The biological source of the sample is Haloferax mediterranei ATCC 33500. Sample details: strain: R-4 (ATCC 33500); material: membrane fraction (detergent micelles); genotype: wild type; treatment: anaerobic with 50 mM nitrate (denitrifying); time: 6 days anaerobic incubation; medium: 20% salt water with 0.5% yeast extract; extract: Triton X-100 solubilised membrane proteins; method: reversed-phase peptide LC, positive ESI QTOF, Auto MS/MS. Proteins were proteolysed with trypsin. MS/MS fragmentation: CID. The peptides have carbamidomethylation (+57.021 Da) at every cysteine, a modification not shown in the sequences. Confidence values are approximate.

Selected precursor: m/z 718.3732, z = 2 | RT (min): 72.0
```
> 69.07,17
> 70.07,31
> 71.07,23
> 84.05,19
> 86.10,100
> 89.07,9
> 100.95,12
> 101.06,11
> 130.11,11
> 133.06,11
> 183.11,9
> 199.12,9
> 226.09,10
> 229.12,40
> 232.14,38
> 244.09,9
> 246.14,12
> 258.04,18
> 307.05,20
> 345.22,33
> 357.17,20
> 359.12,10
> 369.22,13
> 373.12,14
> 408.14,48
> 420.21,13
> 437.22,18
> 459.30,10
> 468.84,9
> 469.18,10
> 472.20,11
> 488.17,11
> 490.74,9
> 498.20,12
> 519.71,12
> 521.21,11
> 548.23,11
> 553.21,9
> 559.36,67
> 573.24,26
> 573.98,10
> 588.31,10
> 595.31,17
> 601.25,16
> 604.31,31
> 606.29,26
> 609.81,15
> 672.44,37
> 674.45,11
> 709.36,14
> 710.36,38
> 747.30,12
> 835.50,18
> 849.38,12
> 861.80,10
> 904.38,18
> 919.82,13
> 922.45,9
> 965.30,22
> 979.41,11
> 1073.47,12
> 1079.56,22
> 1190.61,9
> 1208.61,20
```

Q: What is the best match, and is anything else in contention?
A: IDQDEYITILGR, probability 99%

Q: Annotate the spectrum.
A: 232.14 = y2 +GR, 559.36 = y5 +TIL, 672.44 = y6 +I, 835.50 = y7 +Y, 1079.56 = y9 +DE, 604.31 = y10++ +Q, 229.12 = b2 +ID, 472.20 = b4 +QD, 601.25 = b5 +E, 1190.61 = y10-NH3, 595.31 = y10-H2O++, 709.36 = p-H2O++, 408.14 = internal DEY, 84.05 = imm E-H2O, 86.10 = imm L/I

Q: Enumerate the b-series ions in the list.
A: b2, b4 and b5.